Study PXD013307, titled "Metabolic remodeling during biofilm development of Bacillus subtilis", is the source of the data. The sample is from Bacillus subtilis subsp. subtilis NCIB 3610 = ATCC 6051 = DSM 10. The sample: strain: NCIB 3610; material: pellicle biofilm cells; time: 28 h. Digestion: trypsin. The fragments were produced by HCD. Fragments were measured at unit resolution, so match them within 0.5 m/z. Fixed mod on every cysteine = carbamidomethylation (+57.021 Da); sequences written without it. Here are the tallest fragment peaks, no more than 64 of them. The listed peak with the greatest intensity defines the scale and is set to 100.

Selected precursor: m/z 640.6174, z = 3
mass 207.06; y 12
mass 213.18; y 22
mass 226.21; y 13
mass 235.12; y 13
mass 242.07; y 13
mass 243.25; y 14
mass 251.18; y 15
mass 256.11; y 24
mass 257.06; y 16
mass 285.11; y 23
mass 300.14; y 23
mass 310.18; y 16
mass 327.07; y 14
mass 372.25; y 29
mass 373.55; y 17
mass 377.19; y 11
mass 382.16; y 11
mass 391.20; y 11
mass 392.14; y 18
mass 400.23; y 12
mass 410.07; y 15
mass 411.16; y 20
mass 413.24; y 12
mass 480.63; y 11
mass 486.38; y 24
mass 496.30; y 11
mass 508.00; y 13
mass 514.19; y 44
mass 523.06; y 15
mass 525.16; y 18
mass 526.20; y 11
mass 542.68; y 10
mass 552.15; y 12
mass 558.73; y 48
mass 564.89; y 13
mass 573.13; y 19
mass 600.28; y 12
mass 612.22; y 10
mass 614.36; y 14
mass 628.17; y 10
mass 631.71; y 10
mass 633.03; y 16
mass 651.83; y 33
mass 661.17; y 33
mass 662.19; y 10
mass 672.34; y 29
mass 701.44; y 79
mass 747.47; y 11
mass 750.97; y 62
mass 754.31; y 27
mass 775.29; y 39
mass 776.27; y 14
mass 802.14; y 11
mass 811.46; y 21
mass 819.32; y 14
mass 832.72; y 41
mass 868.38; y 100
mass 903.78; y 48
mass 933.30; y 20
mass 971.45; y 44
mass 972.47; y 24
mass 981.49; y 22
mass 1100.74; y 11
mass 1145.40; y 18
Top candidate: HFDGGFNPDNFFNTYK
How sure: near certain
Mods: none; Intensity explained: 21%; Backbone bonds with an ion: 11 of 15; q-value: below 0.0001; Taxon: Bacillus subtilis; Precursor neutral mass: 1918.830 Da
Ions assigned:
285.11,b2
310.18,y2
382.16,b3-H2O
400.23,b3
411.16,y3
514.19,b5
525.16,y4
661.17,b6
662.19,b6+i
672.34,y5
775.29,b7
776.27,b7+i
819.32,y6
933.30,y7